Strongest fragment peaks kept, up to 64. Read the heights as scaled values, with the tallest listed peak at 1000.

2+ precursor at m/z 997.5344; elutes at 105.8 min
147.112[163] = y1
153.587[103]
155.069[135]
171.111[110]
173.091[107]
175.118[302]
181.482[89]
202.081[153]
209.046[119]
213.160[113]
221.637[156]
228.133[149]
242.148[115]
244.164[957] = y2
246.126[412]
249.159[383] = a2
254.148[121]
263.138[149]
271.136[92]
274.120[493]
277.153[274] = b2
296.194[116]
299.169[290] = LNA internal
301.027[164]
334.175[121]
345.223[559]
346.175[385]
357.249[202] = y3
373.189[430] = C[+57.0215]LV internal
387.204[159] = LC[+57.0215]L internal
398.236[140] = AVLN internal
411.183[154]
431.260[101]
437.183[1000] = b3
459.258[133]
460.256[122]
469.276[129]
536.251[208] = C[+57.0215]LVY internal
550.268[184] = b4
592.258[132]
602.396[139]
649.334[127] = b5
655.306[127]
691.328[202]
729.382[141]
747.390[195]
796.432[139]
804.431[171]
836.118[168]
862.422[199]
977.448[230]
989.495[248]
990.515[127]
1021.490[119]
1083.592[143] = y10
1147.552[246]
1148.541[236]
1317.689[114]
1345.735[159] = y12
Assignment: YLC[+57.0215]LVYVEEAVLNAIPK, probability 0.99
Modifications: carbamidomethylation on C3
Elemental formula: C93H148N20O26S
Calculated mass: 1993.0594 Da
Error: -2.6 ppm
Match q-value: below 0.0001
Protein match: YCII-related domain-containing protein (NITMOv2_0457, A0A0K2G7F8)
Species: Nitrospira moscoviensis
Measured neutral mass: 1993.054 Da
Order not shown by the fragments: Y1-L2, Y6-V7, E8-A14

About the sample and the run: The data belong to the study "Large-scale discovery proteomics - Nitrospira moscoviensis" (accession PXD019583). Source species: Nitrospira moscoviensis. Conditions of this sample: run type: fraction series; strain: M-1; genome: NZ_CP011801.1; material: cells; medium: NOB mineral salts medium with nitrite; setting: membrane bioreactor, steady state; extract: soluble protein fraction, high pH reversed-phase fractionated; fraction: high pH fraction 6. Proteolysis was carried out with trypsin. MS/MS acquired on Q Exactive.